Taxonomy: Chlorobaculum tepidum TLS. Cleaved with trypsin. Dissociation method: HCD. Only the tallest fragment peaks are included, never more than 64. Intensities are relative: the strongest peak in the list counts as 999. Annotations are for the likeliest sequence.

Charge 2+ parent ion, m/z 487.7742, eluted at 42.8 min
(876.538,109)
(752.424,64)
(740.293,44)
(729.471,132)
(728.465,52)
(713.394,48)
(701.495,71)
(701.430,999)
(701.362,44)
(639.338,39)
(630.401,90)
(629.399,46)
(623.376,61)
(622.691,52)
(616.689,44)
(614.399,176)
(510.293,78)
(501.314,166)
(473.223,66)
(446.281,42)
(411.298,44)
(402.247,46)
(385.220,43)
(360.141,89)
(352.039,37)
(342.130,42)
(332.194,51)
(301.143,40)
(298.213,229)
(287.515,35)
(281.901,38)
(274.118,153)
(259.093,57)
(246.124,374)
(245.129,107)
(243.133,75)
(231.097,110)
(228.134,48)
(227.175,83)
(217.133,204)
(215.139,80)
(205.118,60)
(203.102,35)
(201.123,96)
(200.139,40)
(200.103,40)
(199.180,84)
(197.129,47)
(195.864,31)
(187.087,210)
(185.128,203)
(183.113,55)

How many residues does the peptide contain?
It has 8 residues.

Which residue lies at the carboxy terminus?
R = arginine.

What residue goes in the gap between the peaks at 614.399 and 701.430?
The spacing of 87.031 matches serine (S), whose residue mass is 87.032.

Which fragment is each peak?
402.247,y3
501.314,y4
614.399,y5
701.430,y6
274.118,b2
385.220,y3-17
246.124,a2

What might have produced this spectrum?
SWSIVNLR
Confidence in the match: 0.98

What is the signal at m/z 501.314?
You are looking at y4 at m/z 501.314, which corresponds to the last 4 residues (VNLR), charge 1+.

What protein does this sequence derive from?
DUF4412 domain-containing protein (CT1489, Q8KCD3), residues 100 to 107.

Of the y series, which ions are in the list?
y3, y4, y5 and y6.

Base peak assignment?
m/z 701.430 is y6: the last 6 residues (SIVNLR), charge 1+.